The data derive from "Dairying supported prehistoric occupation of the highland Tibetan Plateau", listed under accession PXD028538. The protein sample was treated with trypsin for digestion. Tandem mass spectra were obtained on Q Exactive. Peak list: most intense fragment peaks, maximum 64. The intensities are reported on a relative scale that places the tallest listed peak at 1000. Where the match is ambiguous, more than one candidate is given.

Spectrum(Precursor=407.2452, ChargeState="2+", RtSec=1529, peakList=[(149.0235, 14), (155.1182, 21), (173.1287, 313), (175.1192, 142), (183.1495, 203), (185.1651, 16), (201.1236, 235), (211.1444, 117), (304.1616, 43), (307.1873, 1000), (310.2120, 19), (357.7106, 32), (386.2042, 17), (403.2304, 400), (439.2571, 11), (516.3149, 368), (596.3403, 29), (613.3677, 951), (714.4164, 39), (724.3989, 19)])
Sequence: VTPLVQ(+0.98)R
Chance of being right: 99%
Mods: deamidation on Q6 | Error: +0.3 ppm | Cleavages seen: 6 of 6 | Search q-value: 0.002 | Precursor neutral mass: 812.476 Da | Order not shown by the fragments: none
Peak identities:
- a(2), 173.1287
- y(1), 175.1192
- int. PL-CO, 183.1495
- b(2), 201.1236
- int. PL, 211.1444
- y(2), 304.1616
- y(5) 2+, 307.1873
- int. PLV, 310.2120
- y(6) 2+, 357.7106
- y(3)-NH3, 386.2042
- y(3), 403.2304
- int. PLVQ(+0.98), 439.2571
- y(4), 516.3149
- y(5)-NH3, 596.3403
- y(5), 613.3677
- y(6), 714.4164